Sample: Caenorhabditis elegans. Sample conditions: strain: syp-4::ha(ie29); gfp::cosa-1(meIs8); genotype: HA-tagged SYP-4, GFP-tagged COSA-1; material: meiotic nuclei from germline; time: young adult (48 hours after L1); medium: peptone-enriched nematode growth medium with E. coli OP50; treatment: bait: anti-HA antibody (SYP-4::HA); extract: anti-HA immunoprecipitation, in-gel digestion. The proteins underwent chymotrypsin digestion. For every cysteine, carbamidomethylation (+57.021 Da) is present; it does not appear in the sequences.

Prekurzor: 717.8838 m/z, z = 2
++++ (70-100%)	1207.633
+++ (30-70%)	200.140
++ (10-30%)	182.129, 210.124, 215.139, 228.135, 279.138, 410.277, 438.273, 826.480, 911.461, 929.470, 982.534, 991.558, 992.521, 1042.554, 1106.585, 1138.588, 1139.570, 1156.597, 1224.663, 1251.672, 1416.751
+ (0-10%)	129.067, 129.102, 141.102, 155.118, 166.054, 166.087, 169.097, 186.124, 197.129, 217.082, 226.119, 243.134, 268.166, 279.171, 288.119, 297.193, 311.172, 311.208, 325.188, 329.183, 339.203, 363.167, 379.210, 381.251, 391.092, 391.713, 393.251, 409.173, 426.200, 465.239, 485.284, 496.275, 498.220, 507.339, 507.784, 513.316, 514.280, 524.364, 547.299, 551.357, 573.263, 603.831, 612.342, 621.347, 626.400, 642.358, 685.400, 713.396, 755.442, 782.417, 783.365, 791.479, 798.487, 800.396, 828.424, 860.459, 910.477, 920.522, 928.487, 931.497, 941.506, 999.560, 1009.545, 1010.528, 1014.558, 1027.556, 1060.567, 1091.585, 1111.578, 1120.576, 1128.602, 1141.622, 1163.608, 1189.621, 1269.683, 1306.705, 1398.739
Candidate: QVTDAERKVEIF [99%]
PTMs: none; Intensity explained: 53%; Backbone bonds with an ion: 11 of 11; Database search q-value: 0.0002; Protein: Large ribosomal subunit protein eL13 (rpl-13, P91128); Protein positions: 168-179; Observed mass: 1433.753 Da; Residues whose order the peaks leave open: none
Assigned peaks: 166.087 y1+ | 200.140 a2+ | 210.124 b2-H2O+ | 215.139 int. EI-CO | 217.082 int. TD | 228.135 b2+ | 243.134 int. EI | 279.171 y2+ | 288.119 int. TDA | 311.172 b3-H2O+ | 329.183 b3+ | 426.200 b4-H2O+ | 485.284 int. AERK | 498.220 b5-NH3+ | 513.316 int. ERKV | 514.280 b9++ | 783.365 b7-NH3+ | 791.479 y6+ | 800.396 b7+ | 910.477 b8-H2O+ | 911.461 b8-NH3+ | 920.522 y7+ | 928.487 b8+ | 991.558 y8+ | 999.560 a9+ | 1009.545 b9-H2O+ | 1010.528 b9-NH3+ | 1027.556 b9+ | 1106.585 y9+ | 1128.602 a10+ | 1138.588 b10-H2O+ | 1139.570 b10-NH3+ | 1156.597 b10+ | 1189.621 y10-H2O+ | 1207.633 y10+ | 1251.672 b11-H2O+ | 1269.683 b11+ | 1306.705 y11+